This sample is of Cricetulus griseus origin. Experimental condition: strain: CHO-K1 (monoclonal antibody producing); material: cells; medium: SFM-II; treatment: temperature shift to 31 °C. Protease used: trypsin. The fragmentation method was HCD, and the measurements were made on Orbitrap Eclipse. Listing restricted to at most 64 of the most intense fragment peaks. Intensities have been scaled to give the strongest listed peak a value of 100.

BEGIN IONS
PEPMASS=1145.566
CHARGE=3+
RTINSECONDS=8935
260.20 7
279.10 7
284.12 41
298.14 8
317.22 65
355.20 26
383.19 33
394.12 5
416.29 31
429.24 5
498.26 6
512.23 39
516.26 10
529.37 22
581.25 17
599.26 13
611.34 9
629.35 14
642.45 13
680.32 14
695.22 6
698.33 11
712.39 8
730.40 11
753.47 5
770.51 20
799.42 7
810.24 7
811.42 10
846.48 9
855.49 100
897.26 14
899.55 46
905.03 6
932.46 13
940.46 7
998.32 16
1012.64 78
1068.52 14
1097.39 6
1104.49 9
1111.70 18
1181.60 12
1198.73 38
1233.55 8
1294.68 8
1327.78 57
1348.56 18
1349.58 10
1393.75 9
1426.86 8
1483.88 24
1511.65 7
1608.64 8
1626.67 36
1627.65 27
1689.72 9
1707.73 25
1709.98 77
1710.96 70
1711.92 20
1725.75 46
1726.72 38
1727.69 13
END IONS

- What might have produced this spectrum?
  #1 LLSDSLTSDGDEDYDVPEGVESVIEQLLVGLK [confident]

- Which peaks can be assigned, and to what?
  855.49  y16^2
1012.64  y9
1709.98  y16
317.22  y3
1327.78  y12
1725.75  b16
899.55  y8
284.12  int PEG
512.23  int PEGVE
1198.73  y11
1626.67  b15
383.19  int VPEG
416.29  y4
1707.73  b16-H2O
1483.88  y14
529.37  y5
770.51  y7
1348.56  b13
1111.70  y10
629.35  b6
599.26  int PEGVES
932.46  b9
642.45  y6
730.40  b7
516.26  b5
846.48  y16-H2O^2
1104.49  b11
611.34  b6-H2O
1608.64  b15-H2O
1233.55  b12
1426.86  y13
712.39  b7-H2O
260.20  y2
799.42  b8-H2O
1511.65  b14
279.10  int DY
498.26  b5-H2O
905.03  y17^2
394.12  int DYD
429.24  b4

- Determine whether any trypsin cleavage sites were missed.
  Count: 0.

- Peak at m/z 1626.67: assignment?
  Peak m/z 1626.67 -> b15: the first 15 residues (LLSDSLTSDGDEDYD), charge 1+.

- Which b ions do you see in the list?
  b4, b5, b6, b7, b9, b11, b12, b13, b14, b15 and b16.